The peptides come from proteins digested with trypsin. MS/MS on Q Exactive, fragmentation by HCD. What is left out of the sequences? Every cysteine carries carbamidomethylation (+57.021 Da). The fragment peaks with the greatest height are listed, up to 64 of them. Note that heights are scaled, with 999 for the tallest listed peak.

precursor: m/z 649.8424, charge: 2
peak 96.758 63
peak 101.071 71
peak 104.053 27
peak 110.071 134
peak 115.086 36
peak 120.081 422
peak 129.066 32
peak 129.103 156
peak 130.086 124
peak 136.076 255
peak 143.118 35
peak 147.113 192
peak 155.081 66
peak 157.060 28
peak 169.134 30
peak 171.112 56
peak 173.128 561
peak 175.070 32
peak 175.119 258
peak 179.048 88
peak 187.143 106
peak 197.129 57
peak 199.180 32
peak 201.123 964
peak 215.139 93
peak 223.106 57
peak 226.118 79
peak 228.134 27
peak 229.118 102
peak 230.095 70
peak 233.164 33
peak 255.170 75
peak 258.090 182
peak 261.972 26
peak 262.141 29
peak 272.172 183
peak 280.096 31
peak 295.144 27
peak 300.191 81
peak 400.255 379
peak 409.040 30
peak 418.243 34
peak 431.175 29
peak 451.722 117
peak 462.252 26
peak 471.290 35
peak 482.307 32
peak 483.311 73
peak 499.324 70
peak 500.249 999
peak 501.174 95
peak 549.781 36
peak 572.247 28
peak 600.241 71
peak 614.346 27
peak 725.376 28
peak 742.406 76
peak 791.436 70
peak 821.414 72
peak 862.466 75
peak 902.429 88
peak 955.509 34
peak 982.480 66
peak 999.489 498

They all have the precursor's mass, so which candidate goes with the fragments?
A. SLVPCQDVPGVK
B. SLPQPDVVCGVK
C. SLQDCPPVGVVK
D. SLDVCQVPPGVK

A.

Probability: 99%
Peaks accounted for:
- immonium Q, 101.071
- y1-H2O+, 129.103
- y1-NH3+, 130.086
- y1+, 147.113
- int. PG, 155.081
- int. VP-CO, 169.134
- a2+, 173.128
- int. VP, 197.129
- b2+, 201.123
- int. PC-CO, 230.095
- int. PC, 258.090
- b3+, 300.191
- y4+, 400.255
- y8++, 451.722
- y5+, 499.324
- y9++, 500.249
- int. PCQD, 501.174
- y10++, 549.781
- int. PCQDV, 600.241
- y6+, 614.346
- y7-NH3+, 725.376
- y7+, 742.406
- y8+, 902.429
- y9+, 999.489